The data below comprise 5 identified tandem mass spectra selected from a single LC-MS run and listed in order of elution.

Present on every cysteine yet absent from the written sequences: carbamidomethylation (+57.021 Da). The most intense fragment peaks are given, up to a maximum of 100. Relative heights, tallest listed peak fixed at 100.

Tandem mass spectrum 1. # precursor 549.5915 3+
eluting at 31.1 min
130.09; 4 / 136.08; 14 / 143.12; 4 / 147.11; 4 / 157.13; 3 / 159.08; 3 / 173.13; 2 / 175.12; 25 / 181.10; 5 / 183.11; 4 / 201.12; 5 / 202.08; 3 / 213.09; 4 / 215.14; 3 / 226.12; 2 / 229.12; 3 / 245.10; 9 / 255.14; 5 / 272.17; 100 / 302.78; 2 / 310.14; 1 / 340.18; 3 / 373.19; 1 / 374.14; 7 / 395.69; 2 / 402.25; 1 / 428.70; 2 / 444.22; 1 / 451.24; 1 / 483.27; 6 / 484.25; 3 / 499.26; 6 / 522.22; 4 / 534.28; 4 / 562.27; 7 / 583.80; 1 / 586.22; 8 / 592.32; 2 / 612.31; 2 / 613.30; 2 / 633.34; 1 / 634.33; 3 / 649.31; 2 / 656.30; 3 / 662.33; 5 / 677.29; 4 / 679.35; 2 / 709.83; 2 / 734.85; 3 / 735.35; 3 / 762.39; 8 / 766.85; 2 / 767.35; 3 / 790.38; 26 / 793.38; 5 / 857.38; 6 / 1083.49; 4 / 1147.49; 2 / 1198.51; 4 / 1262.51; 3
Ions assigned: 136.08 (immonium Y); 175.12 (y(1)); 201.12 (a(2)); 213.09 (int. PN(deam)); 226.12 (int. QP); 229.12 (b(2)); 245.10 (int. PM(ox)); 255.14 (y(2)-NH3); 272.17 (y(2)); 310.14 (int. PN(deam)P); 374.14 (int. PM(ox)E); 395.69 (b(6)^2); 444.22 (b(7)^2); 484.25 (y(4)); 499.26 (b(4)); 562.27 (int. NRYQ); 586.22 (int. PM(ox)EPN(deam)); 613.30 (y(5)); 634.33 (a(5)); 662.33 (b(5)); 762.39 (a(6)); 790.38 (b(6)); 793.38 (y(7)-CH4SO); 857.38 (y(7))
Peptide candidates:
1) LDNRYQPM(ox)EPN(deam)PR [0.95]
Elemental formula: C69H107N21O24S | Protein match: Myeloperoxidase (MPO, P05164) | Organism: Homo sapiens

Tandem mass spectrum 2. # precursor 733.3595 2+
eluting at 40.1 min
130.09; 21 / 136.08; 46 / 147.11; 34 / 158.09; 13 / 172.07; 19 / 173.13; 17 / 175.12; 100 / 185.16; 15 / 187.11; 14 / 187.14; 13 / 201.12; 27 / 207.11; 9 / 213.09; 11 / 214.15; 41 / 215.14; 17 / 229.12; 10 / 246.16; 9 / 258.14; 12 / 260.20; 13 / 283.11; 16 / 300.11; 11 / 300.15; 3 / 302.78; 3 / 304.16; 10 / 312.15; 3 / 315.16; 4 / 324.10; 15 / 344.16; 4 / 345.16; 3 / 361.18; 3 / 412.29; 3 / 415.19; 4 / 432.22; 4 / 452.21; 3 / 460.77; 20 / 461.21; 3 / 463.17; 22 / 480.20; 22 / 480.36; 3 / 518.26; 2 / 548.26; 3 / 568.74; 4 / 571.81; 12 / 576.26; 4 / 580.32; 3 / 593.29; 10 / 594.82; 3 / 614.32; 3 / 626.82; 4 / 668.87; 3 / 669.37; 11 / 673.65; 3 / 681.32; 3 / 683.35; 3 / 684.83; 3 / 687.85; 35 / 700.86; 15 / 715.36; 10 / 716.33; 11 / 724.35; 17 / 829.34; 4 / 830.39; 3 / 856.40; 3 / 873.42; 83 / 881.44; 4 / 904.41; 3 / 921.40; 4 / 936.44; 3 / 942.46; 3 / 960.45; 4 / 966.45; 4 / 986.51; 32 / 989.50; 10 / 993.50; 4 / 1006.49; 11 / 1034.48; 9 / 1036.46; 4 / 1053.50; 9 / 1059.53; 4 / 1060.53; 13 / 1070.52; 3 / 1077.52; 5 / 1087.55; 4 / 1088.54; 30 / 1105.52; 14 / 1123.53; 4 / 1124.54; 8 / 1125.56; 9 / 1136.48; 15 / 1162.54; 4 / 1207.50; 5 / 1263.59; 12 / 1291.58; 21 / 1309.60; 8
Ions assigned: 136.08 (immonium Y); 158.09 (y(1)-NH3); 175.12 (y(1)); 304.16 (y(2)); 324.10 (b(2)); 344.16 (y(3)-NH3); 345.16 (int. ACI); 361.18 (y(3)); 415.19 (y(4)-NH3); 432.22 (y(4)); 452.21 (a(3)); 461.21 (b(7)^2); 463.17 (b(3)-NH3); 480.20 (b(3)); 571.81 (y(10)^2); 576.26 (b(4)-NH3); 593.29 (b(4)); 724.35 (prec-H2O^2); 856.40 (y(8)-NH3); 873.42 (y(8)); 921.40 (b(7)); 986.51 (y(9)); 1006.49 (a(8)); 1034.48 (b(8)); 1077.52 (a(9)); 1105.52 (b(9)); 1162.54 (b(10)); 1263.59 (a(11)); 1291.58 (b(11))
Peptide candidates:
1) YCRIPACIAGER [0.99]
Elemental formula: C61H100N20O18S2

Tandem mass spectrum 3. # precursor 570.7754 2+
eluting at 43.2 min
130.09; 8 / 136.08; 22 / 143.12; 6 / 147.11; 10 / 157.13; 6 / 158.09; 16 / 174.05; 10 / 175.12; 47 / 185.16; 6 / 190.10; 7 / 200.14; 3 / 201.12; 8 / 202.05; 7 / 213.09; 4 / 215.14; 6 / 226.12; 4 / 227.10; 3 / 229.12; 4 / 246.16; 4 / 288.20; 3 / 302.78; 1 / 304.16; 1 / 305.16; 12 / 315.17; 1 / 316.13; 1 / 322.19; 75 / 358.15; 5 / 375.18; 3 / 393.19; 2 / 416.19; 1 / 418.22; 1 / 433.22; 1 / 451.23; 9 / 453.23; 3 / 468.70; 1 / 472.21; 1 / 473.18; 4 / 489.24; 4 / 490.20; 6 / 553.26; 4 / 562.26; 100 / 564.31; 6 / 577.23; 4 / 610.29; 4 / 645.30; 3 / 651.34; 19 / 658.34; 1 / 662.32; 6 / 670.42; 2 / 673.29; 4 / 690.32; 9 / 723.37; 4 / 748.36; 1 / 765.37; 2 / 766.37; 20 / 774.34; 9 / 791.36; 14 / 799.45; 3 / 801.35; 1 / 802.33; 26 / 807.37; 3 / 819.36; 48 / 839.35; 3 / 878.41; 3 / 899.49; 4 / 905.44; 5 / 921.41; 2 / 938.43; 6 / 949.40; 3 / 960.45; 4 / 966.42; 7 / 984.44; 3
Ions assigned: 158.09 (y(1)-NH3); 175.12 (y(1)); 201.12 (int. SL); 305.16 (y(2)-NH3); 322.19 (y(2)); 358.15 (b(2)-NH3); 375.18 (b(2)); 433.22 (y(3)-H2O); 451.23 (y(3)); 453.23 (y(7)-NH3^2); 473.18 (b(3)-NH3); 490.20 (b(3)); 562.26 (prec-NH3^2); 564.31 (y(4)); 577.23 (b(4)); 651.34 (y(5)); 662.32 (a(5)); 673.29 (b(5)-NH3); 690.32 (b(5)); 748.36 (y(6)-H2O); 766.37 (y(6)); 791.36 (a(6)); 801.35 (b(6)-H2O); 802.33 (b(6)-NH3); 819.36 (b(6)); 905.44 (y(7)-NH3); 938.43 (a(7)); 949.40 (b(7)-NH3); 966.42 (b(7))
Peptide candidates:
1) W(diox)RDSLEFR [0.90]
Elemental formula: C50H73N15O16 | Protein match: Alpha-1-antichymotrypsin (SERPINA3, P01011) | Organism: Homo sapiens

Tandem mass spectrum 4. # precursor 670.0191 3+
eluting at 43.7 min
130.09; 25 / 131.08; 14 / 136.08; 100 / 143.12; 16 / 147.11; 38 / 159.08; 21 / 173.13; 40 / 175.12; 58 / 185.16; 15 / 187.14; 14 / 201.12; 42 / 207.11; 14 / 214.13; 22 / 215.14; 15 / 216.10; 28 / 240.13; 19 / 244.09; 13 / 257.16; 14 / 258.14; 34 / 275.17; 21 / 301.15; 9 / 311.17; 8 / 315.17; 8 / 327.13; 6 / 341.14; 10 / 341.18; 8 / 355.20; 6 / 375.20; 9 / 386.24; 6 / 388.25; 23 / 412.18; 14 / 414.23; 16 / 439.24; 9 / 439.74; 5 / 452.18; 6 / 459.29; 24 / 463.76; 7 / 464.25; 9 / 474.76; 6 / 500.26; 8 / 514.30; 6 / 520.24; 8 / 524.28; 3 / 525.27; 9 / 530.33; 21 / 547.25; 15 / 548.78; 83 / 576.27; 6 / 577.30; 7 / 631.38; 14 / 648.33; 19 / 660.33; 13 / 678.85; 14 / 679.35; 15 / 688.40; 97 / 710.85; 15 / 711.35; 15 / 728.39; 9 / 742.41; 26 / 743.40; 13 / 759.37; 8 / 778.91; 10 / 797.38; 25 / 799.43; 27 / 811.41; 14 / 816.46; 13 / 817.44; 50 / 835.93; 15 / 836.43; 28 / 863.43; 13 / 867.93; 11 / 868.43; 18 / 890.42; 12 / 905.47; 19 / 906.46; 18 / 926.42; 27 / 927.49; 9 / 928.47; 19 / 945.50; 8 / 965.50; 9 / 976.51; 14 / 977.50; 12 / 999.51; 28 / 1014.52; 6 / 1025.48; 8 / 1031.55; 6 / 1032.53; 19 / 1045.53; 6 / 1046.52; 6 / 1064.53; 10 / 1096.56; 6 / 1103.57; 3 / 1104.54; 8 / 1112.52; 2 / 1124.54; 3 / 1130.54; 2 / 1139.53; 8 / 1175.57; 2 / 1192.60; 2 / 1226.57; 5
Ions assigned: 130.09 (y(1)-NH3); 131.08 (int. AS-CO); 136.08 (immonium Y); 147.11 (y(1)); 159.08 (int. AS); 173.13 (a(2)); 201.12 (b(2)); 216.10 (int. SQ); 257.16 (y(2)-H2O); 258.14 (y(2)-NH3); 275.17 (y(2)); 301.15 (int. GTAA); 311.17 (b(3)-H2O); 388.25 (y(3)); 414.23 (int. KGLD); 459.29 (y(4)); 464.25 (y(9)-H2O^2); 514.30 (b(5)); 530.33 (y(5)); 631.38 (y(6)); 688.40 (y(7)); 742.41 (b(7)); 799.43 (y(8)-H2O); 817.44 (y(8)); 905.47 (b(8)); 927.49 (y(9)-H2O); 928.47 (y(9)-NH3); 945.50 (y(9)); 976.51 (b(9)); 1014.52 (y(10)-H2O); 1032.53 (y(10)); 1045.53 (b(10)-H2O); 1046.52 (b(10)-NH3); 1103.57 (y(11))
Peptide candidates:
1) ISQKGLDYASQQ(deam)GTAALQK [0.90]
2) ISQKGLDYASQ(deam)QGTAALQK [0.05]
Elemental formula: C86H142N24O31 | Protein match: Bactericidal permeability-increasing protein (BPI, P17213) | Organism: Homo sapiens

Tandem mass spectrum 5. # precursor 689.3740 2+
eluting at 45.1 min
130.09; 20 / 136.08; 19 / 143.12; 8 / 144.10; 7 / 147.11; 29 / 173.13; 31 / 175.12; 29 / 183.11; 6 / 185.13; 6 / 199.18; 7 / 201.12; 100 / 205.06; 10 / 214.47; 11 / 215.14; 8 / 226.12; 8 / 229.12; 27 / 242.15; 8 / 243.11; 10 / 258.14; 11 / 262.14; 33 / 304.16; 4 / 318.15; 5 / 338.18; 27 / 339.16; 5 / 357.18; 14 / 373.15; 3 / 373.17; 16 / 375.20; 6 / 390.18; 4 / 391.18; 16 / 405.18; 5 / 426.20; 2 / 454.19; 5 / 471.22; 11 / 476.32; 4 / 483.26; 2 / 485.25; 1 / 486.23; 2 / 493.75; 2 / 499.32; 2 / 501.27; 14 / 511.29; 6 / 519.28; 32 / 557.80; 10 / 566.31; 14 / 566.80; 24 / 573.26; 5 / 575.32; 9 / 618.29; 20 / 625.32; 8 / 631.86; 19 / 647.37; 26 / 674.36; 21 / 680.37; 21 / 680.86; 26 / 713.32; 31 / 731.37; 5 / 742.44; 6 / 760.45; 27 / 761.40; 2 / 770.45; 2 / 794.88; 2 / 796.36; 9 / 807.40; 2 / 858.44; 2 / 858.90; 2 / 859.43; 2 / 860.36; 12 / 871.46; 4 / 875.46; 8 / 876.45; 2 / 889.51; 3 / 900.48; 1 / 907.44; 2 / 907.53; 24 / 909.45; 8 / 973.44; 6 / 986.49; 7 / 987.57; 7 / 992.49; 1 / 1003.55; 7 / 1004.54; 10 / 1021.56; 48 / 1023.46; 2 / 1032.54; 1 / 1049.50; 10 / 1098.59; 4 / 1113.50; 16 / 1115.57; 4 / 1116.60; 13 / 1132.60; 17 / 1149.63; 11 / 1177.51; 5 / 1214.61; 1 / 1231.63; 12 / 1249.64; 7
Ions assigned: 130.09 (y(1)-NH3); 147.11 (y(1)); 201.12 (a(2)); 229.12 (b(2)); 242.15 (int. LQ); 243.11 (int. QN); 258.14 (int. KE); 262.14 (y(2)); 339.16 (b(3)-H2O); 357.18 (b(3)); 373.17 (y(3)-H2O); 375.20 (int. NFL); 390.18 (int. QNF); 391.18 (y(3)); 454.19 (b(4)-NH3); 471.22 (b(4)); 499.32 (int. LKKE); 501.27 (y(4)-H2O); 511.29 (y(8)^2); 519.28 (y(4)); 566.31 (y(9)-H2O^2); 566.80 (y(9)-NH3^2); 575.32 (y(9)^2); 618.29 (b(5)); 631.86 (y(10)^2); 647.37 (y(5)); 680.37 (prec-H2O^2); 680.86 (prec-NH3^2); 731.37 (b(6)); 742.44 (y(6)-H2O); 760.45 (y(6)); 889.51 (y(7)-H2O); 907.53 (y(7)); 1003.55 (y(8)-H2O); 1004.54 (y(8)-NH3); 1021.56 (y(8)); 1098.59 (b(9)-H2O); 1116.60 (b(9)); 1132.60 (y(9)-NH3); 1149.63 (y(9)); 1214.61 (b(10)-NH3); 1231.63 (b(10))
Peptide candidates:
1) DLQNFLKKEN(deam)K [0.99]
Elemental formula: C61H100N16O20 | Protein match: Protein S100-A9 (S100A9, P06702) | Organism: Homo sapiens

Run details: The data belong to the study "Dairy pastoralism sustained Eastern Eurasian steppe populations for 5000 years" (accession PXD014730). Sample: Homo sapiens. Dental calculus demineralized, proteins extracted with a modified SP3 protocol, digested and analysed by LC-MS/MS on a Thermo Q Exactive. Experimental condition: material: dental calculus; extract: demineralized, SP3 protein extraction. The digesting enzyme was trypsin. The peptides were measured on Q Exactive.